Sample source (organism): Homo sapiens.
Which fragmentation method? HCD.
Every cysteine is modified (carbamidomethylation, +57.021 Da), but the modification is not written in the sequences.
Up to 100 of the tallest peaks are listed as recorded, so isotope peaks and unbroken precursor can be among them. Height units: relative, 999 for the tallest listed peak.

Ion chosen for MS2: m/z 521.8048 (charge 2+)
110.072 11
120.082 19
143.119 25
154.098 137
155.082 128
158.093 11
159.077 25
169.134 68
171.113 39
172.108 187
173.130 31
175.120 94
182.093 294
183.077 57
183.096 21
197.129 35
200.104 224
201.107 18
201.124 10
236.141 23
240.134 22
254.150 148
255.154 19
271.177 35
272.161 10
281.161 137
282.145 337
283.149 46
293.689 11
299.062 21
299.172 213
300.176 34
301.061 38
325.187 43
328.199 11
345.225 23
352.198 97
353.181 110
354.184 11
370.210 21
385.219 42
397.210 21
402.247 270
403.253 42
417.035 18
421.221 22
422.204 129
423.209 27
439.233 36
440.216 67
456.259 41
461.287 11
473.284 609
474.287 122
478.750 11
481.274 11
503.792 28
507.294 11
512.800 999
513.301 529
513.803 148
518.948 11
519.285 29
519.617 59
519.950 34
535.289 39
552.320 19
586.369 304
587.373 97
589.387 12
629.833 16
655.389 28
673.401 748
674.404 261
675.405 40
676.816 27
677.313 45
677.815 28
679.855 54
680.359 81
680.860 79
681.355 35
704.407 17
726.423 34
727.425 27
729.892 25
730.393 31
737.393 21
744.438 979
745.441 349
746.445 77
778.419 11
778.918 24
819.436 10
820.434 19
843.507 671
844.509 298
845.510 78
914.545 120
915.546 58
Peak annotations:
175.120 → y1 +R
345.225 → y3 +GI
402.247 → y4 +G
473.284 → y5 +A
586.369 → y6 +I
293.689 → y6++
673.401 → y7 +S
744.438 → y8 +A
843.507 → y9 +V
914.545 → y10 +A
200.104 → b2 +QA
299.172 → b3 +V
370.210 → b4 +A
158.093 → y1-NH3
328.199 → y3-NH3
385.219 → y4-NH3
456.259 → y5-NH3
655.389 → y7-H2O
726.423 → y8-H2O
182.093 → b2-H2O
183.077 → b2-NH3
281.161 → b3-H2O
282.145 → b3-NH3
352.198 → b4-H2O
353.181 → b4-NH3
439.233 → b5-H2O
440.216 → b5-NH3
552.320 → b6-H2O
737.393 → b9-H2O
172.108 → a2
271.177 → a3
512.800 → precursor-H2O++
143.119 → int(AV-CO)
159.077 → int(AS)
171.113 → int(AV)
173.130 → int(SI-CO)
201.124 → int(SI)
254.150 → int(ASI-H2O)
272.161 → int(ASI)
183.096 → b2-H2O iso1
201.107 → b2 iso1
255.154 → int(ASI-H2O) iso1
283.149 → b3-NH3 iso1
300.176 → b3 iso1
354.184 → b4-NH3 iso1
403.253 → y4 iso1
474.287 → y5 iso1
513.301 → precursor-H2O++ iso1
513.803 → precursor-H2O++ iso2
587.373 → y6 iso1
674.404 → y7 iso1
675.405 → y7 iso2
727.425 → y8-H2O iso1
745.441 → y8 iso1
746.445 → y8 iso2
844.509 → y9 iso1
845.510 → y9 iso2
915.546 → y10 iso1
Likeliest peptide: QAVASIAGGIR (almost certain, 99%)
PTMs: none
Elemental formula: C44H79N15O14
Monoisotopic mass: 1041.5931 Da
Precursor mass error: +1.9 ppm
Matched intensity: 86%
Backbone bonds with an ion: 9 of 10
Source protein: 3-ketoacyl-CoA thiolase, peroxisomal (ACAA1, P09110)
Organism: Homo sapiens
Neutral mass: 1041.595 Da
Residues the ladder does not order: G9-I10